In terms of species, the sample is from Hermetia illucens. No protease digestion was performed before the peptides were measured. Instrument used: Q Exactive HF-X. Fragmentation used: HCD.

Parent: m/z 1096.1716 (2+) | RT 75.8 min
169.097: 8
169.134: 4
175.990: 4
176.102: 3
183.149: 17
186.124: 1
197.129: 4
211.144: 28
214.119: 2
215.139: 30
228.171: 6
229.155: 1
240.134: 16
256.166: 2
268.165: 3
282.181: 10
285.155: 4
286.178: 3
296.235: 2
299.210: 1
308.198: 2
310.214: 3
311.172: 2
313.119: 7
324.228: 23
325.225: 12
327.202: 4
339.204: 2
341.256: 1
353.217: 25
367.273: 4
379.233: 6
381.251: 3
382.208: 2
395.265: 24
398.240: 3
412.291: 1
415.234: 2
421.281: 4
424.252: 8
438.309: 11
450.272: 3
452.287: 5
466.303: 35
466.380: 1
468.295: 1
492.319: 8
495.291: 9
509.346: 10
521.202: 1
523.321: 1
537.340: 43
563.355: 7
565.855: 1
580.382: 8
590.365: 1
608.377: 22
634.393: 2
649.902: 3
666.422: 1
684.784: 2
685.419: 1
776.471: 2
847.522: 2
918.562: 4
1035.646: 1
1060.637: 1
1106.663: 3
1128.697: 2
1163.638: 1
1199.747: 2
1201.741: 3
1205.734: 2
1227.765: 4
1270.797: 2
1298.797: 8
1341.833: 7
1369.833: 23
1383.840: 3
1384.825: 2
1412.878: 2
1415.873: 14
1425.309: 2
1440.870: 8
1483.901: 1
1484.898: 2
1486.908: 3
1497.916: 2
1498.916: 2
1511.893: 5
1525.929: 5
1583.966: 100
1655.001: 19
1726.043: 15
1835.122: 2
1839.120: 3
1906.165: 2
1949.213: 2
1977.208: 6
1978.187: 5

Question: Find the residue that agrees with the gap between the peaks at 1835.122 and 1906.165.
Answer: The spacing of 71.043 matches alanine (A), whose residue mass is 71.037.

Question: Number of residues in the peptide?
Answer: The peptide has 24 residues.

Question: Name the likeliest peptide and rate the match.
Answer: AAPLLAAPAPIVAARAAPLVAAPV
Certainty: secure
Alternative assignments: none close

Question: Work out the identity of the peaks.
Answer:
ion	m/z
AP internal	169.097
PL-CO internal	183.149
y2-H2O	197.129
PL internal	211.144
y2	215.139
b3	240.134
LAA internal	256.166
y3-H2O	268.165
APL internal	282.181
y3	286.178
PIV internal	310.214
AAPA internal	311.172
PLL internal	324.228
a4	325.225
y4-H2O	339.204
b4	353.217
PAPI internal	379.233
APIV internal	381.251
APLL internal	395.265
a5	438.309
PIVAA internal	452.287
b5	466.303
a6	509.346
b6	537.340
PLLAAP internal	563.355
a7	580.382
b7-H2O	590.365
b7	608.377
y7	666.422
b9	776.471
y11	1035.646
y23++	1060.637
y12	1106.663
a14	1199.747
y13	1205.734
b14	1227.765
b15	1383.840
y15	1415.873
y16	1486.908
b17	1525.929
y17	1583.966
y18	1655.001
y19	1726.043
b20	1835.122
y20	1839.120
b21	1906.165
a22	1949.213
b22	1977.208

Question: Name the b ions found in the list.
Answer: b3, b4, b5, b6, b7, b9, b14, b15, b17, b20, b21 and b22.

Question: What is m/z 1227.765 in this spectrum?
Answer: m/z: 1227.765 | Ion: b14 | Description: the first 14 residues (AAPLLAAPAPIVAA), charge 1+

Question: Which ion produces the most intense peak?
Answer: The signal at m/z 1583.966 corresponds to y17, namely the last 17 residues (PAPIVAARAAPLVAAPV), charge 1+.